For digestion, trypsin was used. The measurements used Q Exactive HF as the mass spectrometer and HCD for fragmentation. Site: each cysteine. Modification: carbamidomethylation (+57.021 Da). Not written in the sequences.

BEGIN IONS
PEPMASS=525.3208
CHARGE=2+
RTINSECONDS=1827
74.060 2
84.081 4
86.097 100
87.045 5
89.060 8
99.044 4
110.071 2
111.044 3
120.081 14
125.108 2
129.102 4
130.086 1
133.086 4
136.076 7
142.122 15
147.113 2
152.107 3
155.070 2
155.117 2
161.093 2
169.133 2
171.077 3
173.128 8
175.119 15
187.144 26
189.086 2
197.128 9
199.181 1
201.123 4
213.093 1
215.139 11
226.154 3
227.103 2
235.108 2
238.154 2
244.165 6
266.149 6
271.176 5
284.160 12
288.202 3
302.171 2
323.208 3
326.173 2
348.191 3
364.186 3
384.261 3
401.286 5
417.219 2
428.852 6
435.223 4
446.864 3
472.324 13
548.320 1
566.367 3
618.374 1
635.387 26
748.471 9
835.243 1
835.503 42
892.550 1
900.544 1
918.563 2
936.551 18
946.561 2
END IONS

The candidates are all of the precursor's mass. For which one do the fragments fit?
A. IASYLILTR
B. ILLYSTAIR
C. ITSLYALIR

C, ITSLYALIR. Looking at matched b and y ions, we get 3 for A, 3 for B and 10 for C.

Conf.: 99%
Annotation:
m/z 74.060: immonium T
m/z 86.097: immonium L/I
m/z 136.076: immonium Y
m/z 161.093: int(TS-28)
m/z 171.077: int(TS-18)
m/z 173.128: int(SL-28)
m/z 175.119: y1
m/z 187.144: a2
m/z 189.086: int(TS)
m/z 197.128: b2-18
m/z 201.123: int(SL)
m/z 215.139: b2
m/z 235.108: int(YA)
m/z 271.176: y2-17
m/z 284.160: b3-18
m/z 288.202: y2
m/z 302.171: b3
m/z 348.191: int(LYA)
m/z 364.186: int(SLY)
m/z 384.261: y3-17
m/z 401.286: y3
m/z 435.223: int(SLYA)
m/z 472.324: y4
m/z 635.387: y5
m/z 748.471: y6
m/z 835.503: y7
m/z 936.551: y8